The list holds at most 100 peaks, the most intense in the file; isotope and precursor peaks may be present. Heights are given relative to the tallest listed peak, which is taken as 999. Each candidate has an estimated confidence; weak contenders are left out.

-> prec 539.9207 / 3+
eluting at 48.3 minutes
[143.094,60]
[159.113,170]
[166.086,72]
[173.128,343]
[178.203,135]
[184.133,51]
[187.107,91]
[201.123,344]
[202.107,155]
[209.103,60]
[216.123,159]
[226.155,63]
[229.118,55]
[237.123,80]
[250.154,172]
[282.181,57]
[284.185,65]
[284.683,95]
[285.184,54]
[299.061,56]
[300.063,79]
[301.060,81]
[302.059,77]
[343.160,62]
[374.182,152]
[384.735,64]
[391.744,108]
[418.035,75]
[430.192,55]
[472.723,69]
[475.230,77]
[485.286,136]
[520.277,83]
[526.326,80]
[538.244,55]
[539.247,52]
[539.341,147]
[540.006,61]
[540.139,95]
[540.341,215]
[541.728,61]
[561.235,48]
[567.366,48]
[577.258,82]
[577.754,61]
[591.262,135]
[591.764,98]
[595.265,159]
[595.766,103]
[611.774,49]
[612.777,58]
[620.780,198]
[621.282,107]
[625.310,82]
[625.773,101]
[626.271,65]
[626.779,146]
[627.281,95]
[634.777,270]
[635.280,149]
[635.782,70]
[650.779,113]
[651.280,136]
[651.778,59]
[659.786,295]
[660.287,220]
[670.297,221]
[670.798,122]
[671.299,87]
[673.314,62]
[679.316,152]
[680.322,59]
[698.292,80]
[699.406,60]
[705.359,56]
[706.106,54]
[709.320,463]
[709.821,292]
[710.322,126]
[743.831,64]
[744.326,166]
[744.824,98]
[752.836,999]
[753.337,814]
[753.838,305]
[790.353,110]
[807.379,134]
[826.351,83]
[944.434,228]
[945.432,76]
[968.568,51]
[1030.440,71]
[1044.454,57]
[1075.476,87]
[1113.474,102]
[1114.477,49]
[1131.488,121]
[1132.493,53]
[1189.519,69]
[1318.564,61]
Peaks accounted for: 752.84 y13++, 753.34 y13++ isotope, 709.32 y12++, 201.12 b2, 173.13 a2, 753.84 y13++ 2nd isotope, 659.79 y11++, 709.82 y12++ isotope, 944.43 y8, 660.29 y11++ isotope, 159.11 int. SV-CO, 744.33 y13-NH3++, 595.27 y10++, 374.18 y3, 679.32 y6, 651.28 y11-H2O++ isotope, 807.38 y7, 710.32 y12++ 2nd isotope, 650.78 y11-H2O++, 790.35 y7-NH3, 595.77 y10++ isotope, 744.82 y13-NH3++ isotope, 187.11 int. SV, 1075.48 y9, 237.12 y2, 475.23 y4, 945.43 y8 isotope, 166.09 y1, 1189.52 y10, 472.72 y8++, 743.83 y13-H2O++, 343.16 int. VEN, 1318.56 y11, 209.10 int. HA, 651.78 y11-H2O++ 2nd isotope, 680.32 y6 isotope, 282.18 b3-H2O, 430.19 int. SVEN, 229.12 int. VE, 538.24 y9++
Interpretation: ISVENMHQGFTHAF (confidence 99%)
Monoisotopic mass: 1616.7406 Da; Intensity explained: 56%; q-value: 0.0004; Source protein: Stress-response A/B barrel domain-containing protein (LOC112273954, A9SJK9); Taxon: Physcomitrium patens; Residues whose order the peaks leave open: G9-F10

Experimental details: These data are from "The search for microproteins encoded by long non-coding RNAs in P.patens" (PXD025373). Sample from Physcomitrium patens. Experimental condition: material: gametophore; extract: endogenous peptides. Enzyme: none (no digestion step). The peptide ions were fragmented by HCD; the mass spectrometer was Q Exactive HF.